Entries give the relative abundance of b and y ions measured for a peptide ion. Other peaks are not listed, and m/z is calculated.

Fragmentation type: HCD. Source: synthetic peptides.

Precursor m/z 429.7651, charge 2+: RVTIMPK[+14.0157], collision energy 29
```
161.128; 13 = y1
258.181; 64 = y2
357.224; 6 = b3
389.222; 7 = y3
470.309; 37 = b4
502.306; 2 = y4
601.349; 100 = b5
603.353; 10 = y5
698.402; 2 = b6
702.422; 7 = y6
```

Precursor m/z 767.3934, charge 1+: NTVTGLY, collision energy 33
```
182.081; 16 = y1
216.098; 100 = b2
295.165; 26 = y2
315.166; 49 = b3
352.187; 6 = y3
416.214; 17 = b4
453.234; 12 = y4
473.235; 18 = b5
586.320; 7 = b6
```

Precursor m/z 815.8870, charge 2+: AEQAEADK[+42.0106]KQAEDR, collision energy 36
```
175.119; 62 = y1
201.087; 60 = b2
290.146; 43 = y2
329.146; 73 = b3
400.183; 26 = b4
419.188; 11 = y3
458.746; 20 = y7++
490.226; 49 = y4
516.259; 3 = y8++
529.225; 5 = b5
551.778; 12 = y9++
600.262; 9 = b6
616.299; 10 = y10++
618.284; 53 = y5
651.818; 14 = y11++
715.847; 5 = y12++
746.379; 53 = y6
780.368; 4 = y13++
916.485; 88 = y7
1013.490; 4 = b9
1031.512; 61 = y8
1102.549; 100 = y9
1141.548; 3 = b10
1231.591; 78 = y10
1302.628; 60 = y11
1430.687; 5 = y12
```

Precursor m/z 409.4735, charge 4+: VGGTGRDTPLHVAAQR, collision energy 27
```
157.097; 3 = b2
175.119; 2 = y1
341.193; 12 = y6++
374.215; 4 = y3
421.226; 2 = b13+++
445.252; 25 = y4
446.262; 5 = y8++
493.599; 13 = y14+++
496.785; 5 = y9++
512.606; 100 = y15+++
544.320; 24 = y5
546.283; 7 = b11++
681.379; 7 = y6
794.463; 1 = y7
```

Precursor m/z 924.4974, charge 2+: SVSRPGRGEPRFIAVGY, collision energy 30
```
187.108; 3 = b2
239.103; 2 = y2
430.241; 23 = b4
584.315; 3 = b6
590.321; 10 = b11++
709.881; 8 = y13++
720.397; 3 = b13++
740.416; 10 = b7
755.916; 5 = b14++
787.931; 6 = y14++
797.438; 16 = b8
805.450; 15 = b15++
831.447; 3 = y15++
833.960; 32 = b16++
880.981; 3 = y16++
922.515; 100 = y8
926.480; 52 = b9
1051.557; 5 = y9
1108.579; 12 = y10
1418.754; 9 = y13
```

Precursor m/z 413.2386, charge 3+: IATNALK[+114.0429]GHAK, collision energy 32
```
147.113; 21 = y1
185.128; 38 = b2
218.150; 30 = y2
286.176; 3 = b3
327.688; 4 = y5++
355.209; 23 = y3
384.230; 12 = y6++
400.219; 4 = b4
412.230; 90 = y4
419.748; 21 = y7++
471.256; 8 = b5
476.770; 25 = y8++
527.294; 20 = y9++
562.812; 18 = y10++
654.368; 100 = y5
767.452; 76 = y6
838.489; 69 = y7
952.532; 38 = y8
```

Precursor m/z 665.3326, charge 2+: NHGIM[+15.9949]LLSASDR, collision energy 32
```
175.119; 26 = y1
252.109; 100 = b2
309.131; 34 = b3
377.178; 7 = y3
422.215; 13 = b4
448.215; 7 = y4
535.247; 22 = y5
569.250; 4 = b5
608.311; 34 = y11++
648.331; 48 = y6
682.334; 5 = b6
761.415; 21 = y7
795.418; 4 = b7
882.450; 2 = b8
908.451; 21 = y8
1021.535; 7 = y9
1078.556; 52 = y10
1155.546; 1 = b11
```

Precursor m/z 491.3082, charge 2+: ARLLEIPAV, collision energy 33
```
118.086; 10 = y1
189.123; 5 = y2
228.146; 2 = b2
286.176; 45 = y3
292.182; 2 = b5++
397.250; 1 = b7++
454.314; 4 = b4
583.356; 100 = b5
696.440; 93 = b6
864.530; 18 = b8
```

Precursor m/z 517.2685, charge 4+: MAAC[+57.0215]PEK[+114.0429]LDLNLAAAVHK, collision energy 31
```
147.113; 12 = y1
203.085; 29 = b2
227.642; 2 = y4++
263.161; 9 = y5++
274.122; 17 = b3
284.172; 36 = y2
298.679; 9 = y6++
355.221; 5 = y7++
383.240; 14 = y3
412.243; 4 = y8++
434.153; 30 = b4
451.697; 3 = b7++
454.277; 25 = y4
468.785; 3 = y9++
525.314; 100 = y5
531.205; 4 = b5
544.974; 6 = y14+++
565.752; 14 = b9++
582.840; 5 = y11++
596.352; 88 = y6
598.317; 9 = y15+++
622.294; 11 = b10++
660.248; 5 = b6
679.316; 18 = b11++
703.909; 8 = y12++
709.436; 21 = y7
735.858; 3 = b12++
768.431; 4 = y13++
816.957; 79 = y14++
823.478; 11 = y8
896.972; 8 = y15++
902.386; 3 = b7
1051.589; 6 = y10
1130.497; 6 = b9
1164.674; 2 = y11
1243.581; 2 = b10
```

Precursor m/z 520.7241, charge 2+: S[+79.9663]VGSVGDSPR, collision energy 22
```
175.119; 2 = y1
267.074; 18 = b2
272.172; 6 = y2
315.664; 1 = y6++
324.096; 10 = b3
359.204; 13 = y3
387.691; 10 = y8++
411.128; 7 = b4
437.225; 1 = y9++
474.231; 17 = y4
510.196; 2 = b5
531.252; 100 = y5
630.321; 40 = y6
717.353; 42 = y7
774.374; 75 = y8
873.442; 2 = y9
```

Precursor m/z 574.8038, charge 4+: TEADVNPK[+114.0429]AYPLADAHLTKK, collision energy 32
```
147.113; 18 = y1
231.098; 56 = b2
275.208; 6 = y2
302.135; 8 = b3
313.703; 4 = y5++
349.221; 16 = y6++
365.217; 4 = y10+++
376.255; 10 = y3
406.735; 3 = y7++
417.162; 19 = b4
442.253; 9 = y8++
489.340; 10 = y4
498.795; 8 = y9++
516.230; 12 = b5
547.322; 100 = y10++
556.314; 86 = y14+++
594.328; 7 = y15+++
626.398; 8 = y5
628.854; 20 = y11++
630.273; 10 = b6
664.372; 17 = y12++
697.436; 11 = y6
785.441; 9 = y13++
812.462; 19 = y7
833.967; 78 = y14++
883.500; 36 = y8
890.989; 11 = y15++
996.584; 10 = y9
1093.636; 31 = y10
1256.700; 4 = y11
1327.737; 4 = y12
```